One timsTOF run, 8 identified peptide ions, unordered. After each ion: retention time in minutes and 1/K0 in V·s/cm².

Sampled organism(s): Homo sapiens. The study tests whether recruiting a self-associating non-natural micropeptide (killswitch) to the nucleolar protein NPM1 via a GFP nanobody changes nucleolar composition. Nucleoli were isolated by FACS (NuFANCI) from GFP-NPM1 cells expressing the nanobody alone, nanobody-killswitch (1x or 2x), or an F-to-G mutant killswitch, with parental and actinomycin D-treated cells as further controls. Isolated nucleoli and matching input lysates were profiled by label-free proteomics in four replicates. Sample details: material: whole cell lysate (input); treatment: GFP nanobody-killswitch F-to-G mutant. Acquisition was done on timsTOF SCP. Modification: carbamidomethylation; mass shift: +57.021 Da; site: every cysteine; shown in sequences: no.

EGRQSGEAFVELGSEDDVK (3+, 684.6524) RT 30.1 min; 1/K0 = 0.964
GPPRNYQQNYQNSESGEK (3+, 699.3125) RT 12.6 min; 1/K0 = 0.864
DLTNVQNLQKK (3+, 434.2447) RT 20.0 min; 1/K0 = 0.737
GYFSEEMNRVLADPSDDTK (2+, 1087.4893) RT 39.7 min; 1/K0 = 1.251
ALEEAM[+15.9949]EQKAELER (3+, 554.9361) RT 26.1 min; 1/K0 = 0.843
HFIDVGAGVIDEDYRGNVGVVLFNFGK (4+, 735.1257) RT 55.6 min; 1/K0 = 1.021
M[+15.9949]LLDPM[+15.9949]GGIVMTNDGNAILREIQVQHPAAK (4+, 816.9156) RT 48.9 min; 1/K0 = 1.057
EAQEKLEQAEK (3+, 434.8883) RT 11.7 min; 1/K0 = 0.729